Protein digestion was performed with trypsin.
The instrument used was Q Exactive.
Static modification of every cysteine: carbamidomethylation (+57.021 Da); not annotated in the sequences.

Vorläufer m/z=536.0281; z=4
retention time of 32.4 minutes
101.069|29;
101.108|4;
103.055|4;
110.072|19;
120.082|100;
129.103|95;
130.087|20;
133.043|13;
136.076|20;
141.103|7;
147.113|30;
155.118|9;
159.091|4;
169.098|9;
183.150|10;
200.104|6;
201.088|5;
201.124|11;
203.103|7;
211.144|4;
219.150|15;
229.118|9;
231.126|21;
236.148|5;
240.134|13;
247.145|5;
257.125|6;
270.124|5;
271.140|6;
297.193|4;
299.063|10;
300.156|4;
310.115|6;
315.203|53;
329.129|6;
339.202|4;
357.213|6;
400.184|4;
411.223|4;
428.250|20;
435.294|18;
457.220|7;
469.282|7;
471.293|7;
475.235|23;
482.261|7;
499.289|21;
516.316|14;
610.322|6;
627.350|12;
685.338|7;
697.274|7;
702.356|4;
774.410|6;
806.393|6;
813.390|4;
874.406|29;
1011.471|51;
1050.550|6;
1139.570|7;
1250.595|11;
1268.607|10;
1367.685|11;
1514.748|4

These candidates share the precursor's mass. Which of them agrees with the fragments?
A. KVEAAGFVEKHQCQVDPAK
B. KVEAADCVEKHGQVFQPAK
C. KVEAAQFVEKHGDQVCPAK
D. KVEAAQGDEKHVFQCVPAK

Result: C, KVEAAQFVEKHGDQVCPAK. Count of matched b and y ions: 5 for A, 5 for B, 15 for C and 8 for D.

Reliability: confident
Peaks accounted for: [(120.082, "imm F"), (129.103, "y1-H2O"), (315.203, "y3"), (1011.471, "y9"), (147.113, "y1"), (874.406, "y8"), (475.235, "y4"), (499.289, "b5"), (130.087, "y1-NH3"), (428.250, "b4"), (110.072, "imm H"), (219.150, "internal-FV-CO"), (133.043, "imm C(cam)"), (627.350, "b6"), (1250.595, "y11-H2O"), (201.124, "y2-NH3"), (1367.685, "y12"), (1268.607, "y11"), (169.098, "internal-PA"), (229.118, "internal-VE"), (457.220, "y4-H2O"), (141.103, "internal-PA-CO"), (685.338, "y6-NH3"), (471.293, "a5"), (482.261, "b5-NH3"), (1139.570, "y10"), (329.129, "internal-CPA"), (271.140, "internal-AAQ"), (200.104, "internal-AQ"), (610.322, "b6-NH3"), (774.410, "b7"), (310.115, "internal-HGD"), (357.213, "b3"), (247.145, "internal-FV"), (201.088, "internal-EA"), (702.356, "y6"), (411.223, "b4-NH3"), (211.144, "b2-NH3"), (813.390, "y14-NH3²⁺"), (101.108, "a1"), (297.193, "y3-H2O"), (400.184, "internal-EAAQ"), (300.156, "internal-VEA"), (1514.748, "y13"), (339.202, "b3-H2O")]